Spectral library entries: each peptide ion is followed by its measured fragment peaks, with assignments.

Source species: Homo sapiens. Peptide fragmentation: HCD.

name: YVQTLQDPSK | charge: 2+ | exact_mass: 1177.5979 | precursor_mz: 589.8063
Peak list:
235.145	999 = a2
331.199	688 = y3
136.076	592 = imm Y
788.419	437 = y7
916.475	426 = y8
899.453	375 = y8-NH3
263.139	360 = b2
446.225	127 = y4
687.374	101 = y6
574.286	101 = y5
568.273	101
391.201	75 = b3
129.102	63 = y1-H2O
330.646	61
136.084	55
147.113	54 = y1
188.313	54
194.235	52
213.317	52
167.722	50
185.092	46 = internal PS
118.254	42
126.479	34
Confidence: 99%

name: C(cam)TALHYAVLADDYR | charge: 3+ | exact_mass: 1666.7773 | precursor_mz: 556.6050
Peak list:
338.185	999 = y2
136.077	610 = imm Y
639.278	594 = y5
752.364	352 = y6
568.240	341 = y4
586.830	319
817.374	264 = b7
916.442	230 = b8
455.763	215
341.221	212
453.213	197 = y3
219.151	195
110.073	187 = imm H
399.220	176
120.082	167
129.104	167
235.146	165
867.499	154
797.434	132
753.355	121
251.152	118 = internal LH
175.121	118 = y1
505.297	108
705.326	107
746.334	105 = b6
640.374	100
851.435	93 = y7
133.044	91 = a1
240.100	90
263.141	89
467.229	87
687.313	87
147.114	87
468.215	84
1085.539	82 = y9
660.383	74
910.519	74
922.468	74 = y8
157.135	71 = internal AL-CO
688.306	69
185.167	69
643.361	68
361.190	68
583.272	68 = b5
485.241	64
532.317	63
247.146	58
301.132	57 = internal HY
622.822	55
332.233	55
130.088	55
321.157	53 = y2-NH3
657.340	53
185.130	53 = internal AL
754.370	51
249.162	51
143.119	50
161.040	47
756.412	47
611.801	46 = y10++
251.106	45
186.125	45
383.194	40
395.193	39
Confidence: 99%